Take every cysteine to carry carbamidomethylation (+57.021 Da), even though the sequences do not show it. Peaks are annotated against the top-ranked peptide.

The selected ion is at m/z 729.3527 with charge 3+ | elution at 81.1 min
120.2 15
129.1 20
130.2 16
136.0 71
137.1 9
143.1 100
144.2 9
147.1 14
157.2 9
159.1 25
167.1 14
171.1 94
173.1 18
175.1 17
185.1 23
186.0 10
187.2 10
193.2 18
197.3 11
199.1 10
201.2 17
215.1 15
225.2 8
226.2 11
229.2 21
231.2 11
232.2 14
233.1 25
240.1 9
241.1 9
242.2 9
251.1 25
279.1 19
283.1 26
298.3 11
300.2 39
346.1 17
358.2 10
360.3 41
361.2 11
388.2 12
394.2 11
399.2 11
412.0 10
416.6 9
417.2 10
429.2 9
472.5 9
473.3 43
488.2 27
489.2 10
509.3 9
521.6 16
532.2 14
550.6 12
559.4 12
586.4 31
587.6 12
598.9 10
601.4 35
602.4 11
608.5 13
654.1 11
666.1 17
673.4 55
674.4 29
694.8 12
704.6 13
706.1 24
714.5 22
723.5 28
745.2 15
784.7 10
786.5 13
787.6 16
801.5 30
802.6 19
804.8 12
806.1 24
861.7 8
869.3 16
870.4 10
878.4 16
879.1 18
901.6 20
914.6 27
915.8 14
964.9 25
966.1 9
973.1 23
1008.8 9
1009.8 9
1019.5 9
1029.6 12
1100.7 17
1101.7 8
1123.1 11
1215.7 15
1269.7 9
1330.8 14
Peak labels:
147.1: y1
360.3: y3
488.2: y4
601.4: y5
714.5: y6
801.5: y7
914.6: y8
1029.6: y9
1100.7: y10
1215.7: y11
608.5: y11^2+
1330.8: y12
666.1: y12^2+
878.4: y15^2+
586.4: y15^3+
171.1: b2
300.2: b3
129.1: y1-H2O
143.1: a2
120.2: immonium F
136.0: immonium Y
361.2: y3 13C
489.2: y4 13C
602.4: y5 13C
802.6: y7 13C
1101.7: y10 13C
Plausible peptides:
- AVEMFYDDDADLSIIQGRK (0.99)
Mods: none; Calculated monoisotopic mass: 2185.0361 Da; Mass error: +0.1 ppm; Bonds covered: 14 of 18; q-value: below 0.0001; Source protein: Ketol-acid reductoisomerase (NADP(+)) (ilvC, A0QUX8); Residues the ladder does not order: A1-V2, F5-D7, G17-R18

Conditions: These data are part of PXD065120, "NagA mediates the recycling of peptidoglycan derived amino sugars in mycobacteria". The sample material stems from Mycolicibacterium smegmatis. Digest: trypsin. Recorded on Orbitrap Fusion. The fragment scans are low resolution (about ±0.5 m/z).